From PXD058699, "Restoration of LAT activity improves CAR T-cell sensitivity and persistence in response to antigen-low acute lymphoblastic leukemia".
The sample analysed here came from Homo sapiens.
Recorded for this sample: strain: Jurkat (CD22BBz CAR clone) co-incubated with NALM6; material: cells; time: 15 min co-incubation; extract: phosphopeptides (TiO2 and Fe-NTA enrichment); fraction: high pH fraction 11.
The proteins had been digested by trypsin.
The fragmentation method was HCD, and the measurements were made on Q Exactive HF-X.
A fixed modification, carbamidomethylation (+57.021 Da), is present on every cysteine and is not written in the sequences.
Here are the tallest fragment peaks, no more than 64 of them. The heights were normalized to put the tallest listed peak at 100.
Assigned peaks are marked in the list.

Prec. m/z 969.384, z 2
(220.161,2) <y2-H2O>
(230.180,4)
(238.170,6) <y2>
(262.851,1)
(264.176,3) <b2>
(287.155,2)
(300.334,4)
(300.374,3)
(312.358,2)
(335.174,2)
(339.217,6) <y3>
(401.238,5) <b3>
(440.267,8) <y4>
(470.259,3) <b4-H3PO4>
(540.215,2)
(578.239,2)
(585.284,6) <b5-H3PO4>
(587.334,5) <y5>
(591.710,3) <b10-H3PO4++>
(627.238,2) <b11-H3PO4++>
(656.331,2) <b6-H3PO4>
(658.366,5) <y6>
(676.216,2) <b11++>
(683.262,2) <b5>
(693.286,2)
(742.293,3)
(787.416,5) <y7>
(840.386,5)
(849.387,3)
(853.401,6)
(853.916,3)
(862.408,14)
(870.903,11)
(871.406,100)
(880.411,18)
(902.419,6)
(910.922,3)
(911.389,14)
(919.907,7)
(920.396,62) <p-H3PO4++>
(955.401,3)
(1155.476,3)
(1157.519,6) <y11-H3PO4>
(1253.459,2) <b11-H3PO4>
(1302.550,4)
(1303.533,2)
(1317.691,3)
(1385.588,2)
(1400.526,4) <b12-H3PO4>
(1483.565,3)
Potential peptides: {"R[+6.0201]THS[+79.9663]DAS[+79.9663]DDEAFTTSK[+4.0251]": "high, 98%"}
Modifications: a heavy SILAC label on R1, phosphorylation on S4, phosphorylation on S7 and a SILAC label on K16
Formula: C65[13C]6H108[2H]4N22O37P2
Backbone bonds with an ion: 9 of 15
Source protein: Rho GTPase-activating protein 5 (ARHGAP5, Q13017)
Location: 1170-1185
Order not shown by the fragments: R1-T2, S4-D5, A6-D9, S15-K16